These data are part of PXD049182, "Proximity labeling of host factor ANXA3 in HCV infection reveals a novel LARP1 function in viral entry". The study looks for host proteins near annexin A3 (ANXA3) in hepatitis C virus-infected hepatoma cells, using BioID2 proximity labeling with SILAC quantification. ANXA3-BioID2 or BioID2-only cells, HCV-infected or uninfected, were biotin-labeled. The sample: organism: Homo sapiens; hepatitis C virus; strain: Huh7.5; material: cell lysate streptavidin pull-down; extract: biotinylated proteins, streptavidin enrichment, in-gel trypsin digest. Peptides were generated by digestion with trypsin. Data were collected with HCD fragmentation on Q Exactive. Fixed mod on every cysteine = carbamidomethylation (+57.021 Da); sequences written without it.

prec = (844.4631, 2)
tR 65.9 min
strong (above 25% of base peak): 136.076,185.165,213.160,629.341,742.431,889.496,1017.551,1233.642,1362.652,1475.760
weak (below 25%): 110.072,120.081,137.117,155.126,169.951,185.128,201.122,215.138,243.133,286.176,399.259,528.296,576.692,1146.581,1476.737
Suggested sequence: VLLESEQFLTELTR(+10.01)
Est. probability: 0.99
Chemical formula: C69[13C]6H124N14[15N]4O25
Monoisotopic mass: 1686.9068 Da
Precursor mass error: +2.9 ppm
Explained intensity: 84%
Bonds covered: 12 of 13
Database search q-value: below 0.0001
Protein: Signal recognition particle 14 kDa protein (SRP14, P37108)
Location: 2-15
Precursor neutral mass: 1686.912 Da
Fragment assignments: 213.16: b2 | 185.17: a2 | 1233.64: y10 | 889.50: y7 | 742.43: y6 | 1362.65: y11 | 1017.55: y8 | 629.34: y5 | 1475.76: y12 | 185.13: y1 | 120.08: immonium F | 243.13: internal LE | 286.18: y2 | 1146.58: y9 | 399.26: y3 | 528.30: y4 | 215.14: internal LT